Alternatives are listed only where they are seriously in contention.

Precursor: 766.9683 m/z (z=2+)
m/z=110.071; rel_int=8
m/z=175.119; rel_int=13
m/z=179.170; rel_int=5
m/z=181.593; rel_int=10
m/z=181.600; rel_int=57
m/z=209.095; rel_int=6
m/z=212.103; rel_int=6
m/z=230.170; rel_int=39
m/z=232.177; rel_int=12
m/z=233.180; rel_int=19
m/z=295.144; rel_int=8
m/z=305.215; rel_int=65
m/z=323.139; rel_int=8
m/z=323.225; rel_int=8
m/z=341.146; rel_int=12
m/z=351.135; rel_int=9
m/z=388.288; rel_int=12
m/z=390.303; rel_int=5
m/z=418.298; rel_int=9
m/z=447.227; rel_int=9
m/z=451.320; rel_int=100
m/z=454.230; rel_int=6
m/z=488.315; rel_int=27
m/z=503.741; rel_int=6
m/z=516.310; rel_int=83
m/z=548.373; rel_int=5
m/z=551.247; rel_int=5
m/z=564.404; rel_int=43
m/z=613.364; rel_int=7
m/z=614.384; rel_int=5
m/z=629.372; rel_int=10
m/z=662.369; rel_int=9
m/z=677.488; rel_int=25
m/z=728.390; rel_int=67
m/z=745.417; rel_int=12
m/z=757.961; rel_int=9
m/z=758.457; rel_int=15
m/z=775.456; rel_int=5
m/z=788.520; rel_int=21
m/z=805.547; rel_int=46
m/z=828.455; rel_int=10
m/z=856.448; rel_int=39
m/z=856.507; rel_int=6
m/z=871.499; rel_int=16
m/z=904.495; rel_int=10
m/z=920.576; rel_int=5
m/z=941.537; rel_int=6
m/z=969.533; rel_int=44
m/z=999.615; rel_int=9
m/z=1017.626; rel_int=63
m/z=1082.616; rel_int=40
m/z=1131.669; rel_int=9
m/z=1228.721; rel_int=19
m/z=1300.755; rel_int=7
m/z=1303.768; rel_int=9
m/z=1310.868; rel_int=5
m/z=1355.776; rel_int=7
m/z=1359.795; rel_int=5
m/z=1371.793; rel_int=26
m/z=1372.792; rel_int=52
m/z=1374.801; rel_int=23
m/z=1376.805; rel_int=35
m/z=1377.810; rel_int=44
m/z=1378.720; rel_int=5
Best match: [TMTpro]-PNPDQLLK[TMTpro]
ID confidence: confident
Runners-up: none
Precursor mass error: +0.1 ppm
Bonds covered: 7 of 7
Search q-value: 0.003
Species: Mus musculus
Neutral mass: 1531.922 Da
Residues the ladder does not order: none
What each peak is:
212.103: int(NP)
305.215: cleaved tag
341.146: int(PDQ)
451.320: y1
454.230: int(PDQL)
488.315: a2
516.310: b2
564.404: y2
613.364: b3
677.488: y3
728.390: b4
757.961: precursor-H2O++
758.457: precursor-NH3++
788.520: y4-NH3
805.547: y4
828.455: a5
856.448: b5
920.576: y5
941.537: a6
969.533: b6
999.615: y6-H2O
1017.626: y6
1082.616: b7
1131.669: y7

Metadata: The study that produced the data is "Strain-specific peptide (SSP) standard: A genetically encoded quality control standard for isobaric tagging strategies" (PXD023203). The sample is from Mus musculus. The sample: material: liver; mixed channels: liver from 8 mouse strains (129S1/SvImJ, A/J, C57BL/6J, CAST/EiJ, NOD/ShiLtJ, NZO/HlLtJ, PWK/PhJ, WSB/EiJ). The digesting enzyme was trypsin. MS instrument: Orbitrap Eclipse | fragmentation: HCD.